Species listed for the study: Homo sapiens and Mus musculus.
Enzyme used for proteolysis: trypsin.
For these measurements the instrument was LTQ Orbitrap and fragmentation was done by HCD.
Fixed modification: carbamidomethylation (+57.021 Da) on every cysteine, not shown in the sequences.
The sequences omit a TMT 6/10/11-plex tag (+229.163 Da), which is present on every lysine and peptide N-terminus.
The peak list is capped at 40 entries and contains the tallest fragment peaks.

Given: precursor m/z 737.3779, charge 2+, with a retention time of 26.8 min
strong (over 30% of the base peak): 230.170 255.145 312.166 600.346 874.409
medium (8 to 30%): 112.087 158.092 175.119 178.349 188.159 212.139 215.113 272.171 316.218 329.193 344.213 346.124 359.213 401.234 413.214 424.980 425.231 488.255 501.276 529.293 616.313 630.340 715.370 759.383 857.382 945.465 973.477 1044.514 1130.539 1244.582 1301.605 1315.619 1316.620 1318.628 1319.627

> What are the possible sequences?
NGQTEDVATGPR
Reliability: 99%

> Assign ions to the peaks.
175.119: y1, 272.171: y2, 329.193: y3, 501.276: y5, 600.346: y6, 715.370: y7, 945.465: y9, 1130.539: y11, 344.213: b1, 401.234: b2, 529.293: b3, 630.340: b4, 759.383: b5, 874.409: b6, 973.477: b7, 1044.514: b8, 158.092: y1-NH3, 255.145: y2-NH3, 312.166: y3-NH3, 413.214: y4-NH3, 857.382: b6-NH3, 316.218: a1, 346.124: int TED, 112.087: immonium R-NH3, 230.170: whole tag